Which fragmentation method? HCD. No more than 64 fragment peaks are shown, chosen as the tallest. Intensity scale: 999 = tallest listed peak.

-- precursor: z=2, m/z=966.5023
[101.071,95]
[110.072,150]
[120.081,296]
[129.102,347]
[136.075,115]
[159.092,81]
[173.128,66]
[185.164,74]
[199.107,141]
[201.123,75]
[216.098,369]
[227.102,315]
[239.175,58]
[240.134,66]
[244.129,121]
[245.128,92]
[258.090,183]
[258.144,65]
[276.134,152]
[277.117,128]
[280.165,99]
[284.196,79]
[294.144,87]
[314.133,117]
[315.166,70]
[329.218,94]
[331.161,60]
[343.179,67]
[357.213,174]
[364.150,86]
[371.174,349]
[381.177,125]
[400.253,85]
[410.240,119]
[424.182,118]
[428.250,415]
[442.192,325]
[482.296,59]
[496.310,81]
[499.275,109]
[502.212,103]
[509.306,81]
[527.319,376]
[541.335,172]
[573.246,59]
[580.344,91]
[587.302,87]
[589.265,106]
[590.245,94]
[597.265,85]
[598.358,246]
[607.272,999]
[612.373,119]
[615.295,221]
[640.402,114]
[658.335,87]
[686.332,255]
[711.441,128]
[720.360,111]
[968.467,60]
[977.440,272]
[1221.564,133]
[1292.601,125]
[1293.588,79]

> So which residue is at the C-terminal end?
Phenylalanine, symbol F.

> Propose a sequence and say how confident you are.
ISGVLAVAPFPC[Carbamidomethyl]IPESQF
Reliability: highly likely, 90%
Competing matches: ISGVALVAPFPC[Carbamidomethyl]IPESQF - less likely, 5%

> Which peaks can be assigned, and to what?
immonium Q (101.071); immonium F (120.081); a2 (173.128); b2 (201.123); b3-H2O (240.134); int. SGV (244.129); b3 (258.144); y2-H2O (276.134); y2-NH3 (277.117); int. VLA (284.196); y2 (294.144); int. PES (314.133); a4 (329.218); b4 (357.213); y3-NH3 (364.150); int. PC[Carbamidomethyl]I (371.174); y3 (381.177); int. PESQ (442.192); int. PFPC[Carbamidomethyl] (502.212); b6 (541.335); y5-H2O (589.265); y5-NH3 (590.245); y5 (607.272); int. PFPC[Carbamidomethyl]I (615.295); b7 (640.402); b8 (711.441); y6 (720.360); y8 (977.440); y10 (1221.564); y11 (1292.601)

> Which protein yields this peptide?
Protein SPATA31F1 (SPATA31F1, Q6ZU69), residues 704 to 721 (not unique: other genes encoding it, 1).

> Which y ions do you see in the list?
y2, y3, y5, y6, y8, y10 and y11.